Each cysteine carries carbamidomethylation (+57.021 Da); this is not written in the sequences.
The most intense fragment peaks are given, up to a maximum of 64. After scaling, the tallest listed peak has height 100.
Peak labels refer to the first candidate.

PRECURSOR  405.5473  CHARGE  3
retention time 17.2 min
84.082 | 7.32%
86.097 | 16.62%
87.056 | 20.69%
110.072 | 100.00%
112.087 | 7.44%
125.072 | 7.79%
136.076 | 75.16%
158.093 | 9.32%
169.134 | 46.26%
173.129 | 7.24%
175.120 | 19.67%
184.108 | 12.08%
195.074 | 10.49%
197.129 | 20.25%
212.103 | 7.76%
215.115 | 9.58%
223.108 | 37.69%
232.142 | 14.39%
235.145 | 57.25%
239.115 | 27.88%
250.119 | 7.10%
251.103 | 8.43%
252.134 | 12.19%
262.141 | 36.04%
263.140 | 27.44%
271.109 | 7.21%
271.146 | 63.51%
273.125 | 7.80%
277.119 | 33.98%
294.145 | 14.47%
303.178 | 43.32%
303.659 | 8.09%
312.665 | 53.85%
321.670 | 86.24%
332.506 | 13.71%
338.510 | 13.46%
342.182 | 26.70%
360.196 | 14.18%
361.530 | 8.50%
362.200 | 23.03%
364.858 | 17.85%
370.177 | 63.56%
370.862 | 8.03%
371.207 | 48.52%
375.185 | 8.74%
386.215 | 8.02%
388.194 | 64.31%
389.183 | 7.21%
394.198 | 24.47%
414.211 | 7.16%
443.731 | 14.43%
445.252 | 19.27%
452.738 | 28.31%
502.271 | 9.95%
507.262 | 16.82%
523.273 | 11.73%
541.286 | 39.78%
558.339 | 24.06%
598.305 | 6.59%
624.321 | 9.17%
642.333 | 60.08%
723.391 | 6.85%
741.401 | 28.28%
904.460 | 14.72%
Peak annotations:
175.120	y1
232.142	y2
303.178	y3
541.286	y5
271.146	y5++
642.333	y6
321.670	y6++
741.401	y7
371.207	y7++
904.460	y8
452.738	y8++
502.271	y9++
212.103	b2
158.093	y1-NH3
215.115	y2-NH3
386.215	y4-H2O
523.273	y5-H2O
262.141	y5-H2O++
624.321	y6-H2O
312.665	y6-H2O++
723.391	y7-H2O
362.200	y7-H2O++
443.731	y8-H2O++
195.074	b2-NH3
294.145	b3-NH3
87.056	a1
184.108	a2
169.134	int PV-CO
197.129	int PV
235.145	int VY-CO
239.115	int TH
263.140	int VY
360.196	int PVY
110.072	immonium H
112.087	immonium R-NH3
136.076	immonium Y
Peptide matches:
#1 NPVYVTHTAGR: 99%
Chemical formula: C53H83N17O16
Calculated mass: 1213.6204 Da
Precursor error: -0.2 ppm
Share of listed intensity explained: 69%
Cleavages seen: 8 of 10
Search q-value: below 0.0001
Protein: Small ribosomal subunit protein uS7 domain-containing protein (FUG_LOCUS355981, A0A2H3FUX6)
Measured neutral mass: 1213.620 Da

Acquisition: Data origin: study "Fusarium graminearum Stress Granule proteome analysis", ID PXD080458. Species: Fusarium graminearum. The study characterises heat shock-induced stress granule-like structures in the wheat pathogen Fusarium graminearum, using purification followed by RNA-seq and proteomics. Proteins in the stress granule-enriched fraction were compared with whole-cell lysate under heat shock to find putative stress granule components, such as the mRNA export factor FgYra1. Sample details: extract: stress granule-enriched fraction. Digested with trypsin. The instrument in this experiment was Q Exactive.